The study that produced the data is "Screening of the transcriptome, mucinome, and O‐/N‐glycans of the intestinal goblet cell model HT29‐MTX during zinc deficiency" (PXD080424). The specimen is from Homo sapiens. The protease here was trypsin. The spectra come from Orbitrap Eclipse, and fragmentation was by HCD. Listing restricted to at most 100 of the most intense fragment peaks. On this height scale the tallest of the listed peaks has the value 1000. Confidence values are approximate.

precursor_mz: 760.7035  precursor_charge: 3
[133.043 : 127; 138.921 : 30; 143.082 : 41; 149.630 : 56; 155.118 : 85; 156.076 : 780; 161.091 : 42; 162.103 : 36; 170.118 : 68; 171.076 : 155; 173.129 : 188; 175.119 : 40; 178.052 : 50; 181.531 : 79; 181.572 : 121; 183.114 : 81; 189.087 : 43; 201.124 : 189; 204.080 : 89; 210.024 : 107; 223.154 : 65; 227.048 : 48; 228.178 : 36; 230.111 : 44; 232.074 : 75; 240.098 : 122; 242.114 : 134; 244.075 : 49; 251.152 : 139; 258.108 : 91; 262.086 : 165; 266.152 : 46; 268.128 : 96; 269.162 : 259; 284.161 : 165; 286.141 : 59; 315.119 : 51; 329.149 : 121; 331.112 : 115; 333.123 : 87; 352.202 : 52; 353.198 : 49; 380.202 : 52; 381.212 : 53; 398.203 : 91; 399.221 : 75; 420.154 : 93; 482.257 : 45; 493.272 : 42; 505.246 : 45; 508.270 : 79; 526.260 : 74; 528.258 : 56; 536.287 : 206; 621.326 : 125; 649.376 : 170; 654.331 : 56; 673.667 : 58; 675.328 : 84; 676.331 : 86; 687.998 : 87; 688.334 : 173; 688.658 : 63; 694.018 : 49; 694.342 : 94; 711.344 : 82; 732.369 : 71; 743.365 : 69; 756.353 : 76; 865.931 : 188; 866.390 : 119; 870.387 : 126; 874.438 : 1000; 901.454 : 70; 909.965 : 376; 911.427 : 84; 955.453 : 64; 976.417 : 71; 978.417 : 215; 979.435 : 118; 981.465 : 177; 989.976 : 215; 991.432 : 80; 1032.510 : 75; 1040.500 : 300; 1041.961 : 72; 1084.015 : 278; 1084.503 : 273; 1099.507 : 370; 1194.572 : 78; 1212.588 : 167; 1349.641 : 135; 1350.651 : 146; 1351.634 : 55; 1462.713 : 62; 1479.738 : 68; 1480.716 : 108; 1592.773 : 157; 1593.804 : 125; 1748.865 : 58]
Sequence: ISTC[Carbamidomethyl]APSTLHITQNTEQELH
Est. probability: 0.99
Could also be: nothing close
Chemical formula: C95H154N28O35S
Calculated mass: 2279.0852 Da
Error: +1.5 ppm
Bonds covered: 15 of 19
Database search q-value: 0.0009
Source protein: Protein POF1B (POF1B, Q8WVV4)
Position in protein: 103-122
Species: Homo sapiens
Neutral mass: 2279.089 Da
Peptide ends: one end was not made by the enzyme
Residues whose order the peaks leave open: P6-T8, T12-Q13, T15-E16
Fragment assignments: 133.043 = immonium C(cam), 156.076 = y1, 171.076 = int(ST-H2O), 173.129 = a2, 183.114 = b2-H2O, 189.087 = int(ST), 201.124 = b2, 204.080 = int(C[Carbamidomethyl]A-CO), 232.074 = int(C[Carbamidomethyl]A), 240.098 = int(EQ-H2O), 244.075 = int(TC[Carbamidomethyl]-H2O), 251.152 = y2-H2O, 258.108 = int(EQ), 262.086 = int(TC[Carbamidomethyl]), 268.128 = int(PST-H2O), 269.162 = y2, 284.161 = b3-H2O, 286.141 = int(PST), 333.123 = int(TC[Carbamidomethyl]A), 352.202 = int(TLH), 398.203 = y3, 420.154 = int(STC[Carbamidomethyl]A), 526.260 = y4, 536.287 = int(PSTLH), 675.328 = y11++, 756.353 = y6, 865.931 = y15-NH3++, 870.387 = y7, 874.438 = y15++, 901.454 = y16-NH3++, 909.965 = y16++, 981.465 = y17-NH3++, 989.976 = y17++, 1040.500 = y18++, 1084.015 = y19++, 1099.507 = y9, 1194.572 = y10-H2O, 1212.588 = y10, 1349.641 = y11, 1350.651 = y11 isotope, 1462.713 = y12